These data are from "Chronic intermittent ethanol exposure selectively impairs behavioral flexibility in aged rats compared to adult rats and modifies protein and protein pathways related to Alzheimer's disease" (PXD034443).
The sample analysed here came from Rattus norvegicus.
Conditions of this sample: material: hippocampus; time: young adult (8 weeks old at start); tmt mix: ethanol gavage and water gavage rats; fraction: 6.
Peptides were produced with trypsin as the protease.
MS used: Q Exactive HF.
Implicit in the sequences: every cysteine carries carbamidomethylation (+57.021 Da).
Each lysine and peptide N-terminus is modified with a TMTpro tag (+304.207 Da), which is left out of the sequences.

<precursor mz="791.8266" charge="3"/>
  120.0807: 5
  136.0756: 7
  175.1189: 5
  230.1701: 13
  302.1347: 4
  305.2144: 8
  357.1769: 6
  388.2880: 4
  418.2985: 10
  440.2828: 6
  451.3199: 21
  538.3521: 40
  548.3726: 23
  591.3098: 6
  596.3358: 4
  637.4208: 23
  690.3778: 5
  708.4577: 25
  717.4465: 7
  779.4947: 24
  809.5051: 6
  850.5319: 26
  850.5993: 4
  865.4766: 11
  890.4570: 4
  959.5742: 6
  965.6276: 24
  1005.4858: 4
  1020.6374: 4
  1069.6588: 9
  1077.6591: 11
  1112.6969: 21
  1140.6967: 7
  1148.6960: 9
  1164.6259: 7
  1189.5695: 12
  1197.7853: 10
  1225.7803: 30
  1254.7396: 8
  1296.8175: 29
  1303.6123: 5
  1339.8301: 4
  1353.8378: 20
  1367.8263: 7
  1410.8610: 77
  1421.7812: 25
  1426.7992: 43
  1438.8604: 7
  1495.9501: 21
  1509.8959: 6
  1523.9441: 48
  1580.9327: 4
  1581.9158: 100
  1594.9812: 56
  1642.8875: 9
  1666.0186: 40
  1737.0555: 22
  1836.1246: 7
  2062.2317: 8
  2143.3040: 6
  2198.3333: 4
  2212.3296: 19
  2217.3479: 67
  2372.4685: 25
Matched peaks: 1410.8610: b8 | 1594.9812: b10 | 1523.9441: b9 | 1666.0186: b11 | 538.3521: y2 | 1225.7803: b5 | 1296.8175: b6 | 850.5319: y6 | 708.4577: y4 | 965.6276: b3 | 779.4947: y5 | 637.4208: y3 | 1737.0555: b12 | 1112.6969: b4 | 1495.9501: a9 | 451.3199: y1 | 1353.8378: b7 | 1077.6591: y9 | 1197.7853: a5 | 418.2985: b1 | 1148.6960: y10 | 305.2144: tag ion | 1836.1246: b13 | 120.0807: imm. F | 1020.6374: y8 | 850.5993: b2
Possible sequences:
1) LKDFLAGGIAAAVSK (confidence 99%)
Mods: only the fixed ones; Formula: C91[13C]21H188N20[15N]6O28; Theoretical neutral mass: 2372.4613 Da; Matched intensity: 55%; Bond coverage: 14 of 14; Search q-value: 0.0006; Protein match: ADP/ATP translocase 1 (Slc25a4, Q05962); Location: 9-23; Observed mass: 2372.458 Da; Peptide ends: one end was not made by the enzyme; Stretches of unproven order: none